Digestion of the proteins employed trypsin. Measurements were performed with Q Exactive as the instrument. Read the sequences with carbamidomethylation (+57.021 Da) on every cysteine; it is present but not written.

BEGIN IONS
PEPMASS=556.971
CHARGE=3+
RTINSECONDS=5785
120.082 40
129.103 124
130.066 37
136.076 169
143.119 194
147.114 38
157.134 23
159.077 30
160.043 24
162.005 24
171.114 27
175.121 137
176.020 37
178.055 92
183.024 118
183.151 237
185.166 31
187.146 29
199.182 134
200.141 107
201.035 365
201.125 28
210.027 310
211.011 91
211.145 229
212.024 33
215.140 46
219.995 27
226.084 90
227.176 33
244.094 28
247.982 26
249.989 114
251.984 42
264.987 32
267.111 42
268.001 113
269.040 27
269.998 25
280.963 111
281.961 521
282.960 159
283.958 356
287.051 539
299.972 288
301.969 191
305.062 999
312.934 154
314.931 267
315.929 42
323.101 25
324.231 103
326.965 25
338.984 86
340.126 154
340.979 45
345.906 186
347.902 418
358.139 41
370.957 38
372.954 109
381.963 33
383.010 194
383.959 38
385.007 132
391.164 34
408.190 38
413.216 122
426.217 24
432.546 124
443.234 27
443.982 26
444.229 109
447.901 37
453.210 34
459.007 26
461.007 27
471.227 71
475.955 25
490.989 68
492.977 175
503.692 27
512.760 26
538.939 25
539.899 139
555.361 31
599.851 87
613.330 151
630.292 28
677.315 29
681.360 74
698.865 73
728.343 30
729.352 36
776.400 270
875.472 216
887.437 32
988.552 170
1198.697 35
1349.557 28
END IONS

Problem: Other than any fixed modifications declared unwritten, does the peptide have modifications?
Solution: No, none.

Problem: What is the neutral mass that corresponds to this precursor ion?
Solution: (m/z − 1.00728) × 3 = 1667.891 Da.

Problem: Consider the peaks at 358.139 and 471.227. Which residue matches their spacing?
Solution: Difference 113.088, in line with leucine or isoleucine (L/I) (residue mass 113.084).

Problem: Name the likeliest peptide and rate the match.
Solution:
- ENNIPIIVYSIHEK, 99%

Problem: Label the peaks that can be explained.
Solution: y1-H2O (129.103); y2-NH3²⁺ (130.066); imm(Y) (136.076); y1 (147.114); b2-H2O (226.084); b2 (244.094); b3-H2O (340.126); b3 (358.139); y3 (413.216); b4-H2O (453.210); b4 (471.227); y10²⁺ (599.851); y5 (613.330); b6 (681.360); y6 (776.400); y7 (875.472); y8 (988.552); y10 (1198.697)